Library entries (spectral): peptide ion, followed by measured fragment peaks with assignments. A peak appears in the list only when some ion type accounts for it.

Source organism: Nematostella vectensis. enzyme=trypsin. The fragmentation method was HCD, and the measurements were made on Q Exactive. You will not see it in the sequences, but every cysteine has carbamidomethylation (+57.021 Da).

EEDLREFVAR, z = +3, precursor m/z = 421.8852
88.040[96] [immonium D] 102.056[395] [a1] 112.088[60] [immonium R-NH3] 120.081[999] [immonium F] 158.093[76] [y1-NH3]
175.120[403] [y1] 201.124[379] [DL-CO internal] 229.118[63] [DL internal] 229.130[60] [y2-NH3] 231.096[79] [a2]
241.083[235] [b2-H2O] 246.157[446] [y2] 345.225[393] [y3] 356.109[76] [b3-H2O] 380.219[59] [y6-H2O 2+]
380.712[56] [y6-NH3 2+] 389.223[453] [y6 2+] 436.758[80] [y7-H2O 2+] 445.765[672] [y7 2+] 492.294[170] [y4]
494.273[58] [y8-H2O 2+] 503.279[661] [y8 2+] 558.797[113] [y9-H2O 2+] 567.800[98] [y9 2+] 621.338[135] [y5]
625.295[147] [b5-H2O] 754.337[176] [b6-H2O]
Est. probability: 0.99

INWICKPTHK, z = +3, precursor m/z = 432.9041
110.072[299] [immonium H] 129.103[999] [y1-H2O] 130.087[376] [y1-NH3] 133.044[165] [immonium C(cam)] 147.113[486] [y1]
159.092[380] [immonium W] 200.141[43] [a2] 211.108[127] [b2-NH3] 228.135[137] [b2] 284.172[57] [y2]
385.703[76] [y6 2+] 414.216[75] [b3] 464.264[50] [y4-H2O] 482.274[325] [y4] 535.287[130] [y8 2+]
592.303[56] [y9 2+] 610.372[75] [y5] 752.389[127] [y6-H2O] 770.397[459] [y6] 883.493[238] [y7]
Est. probability: 0.99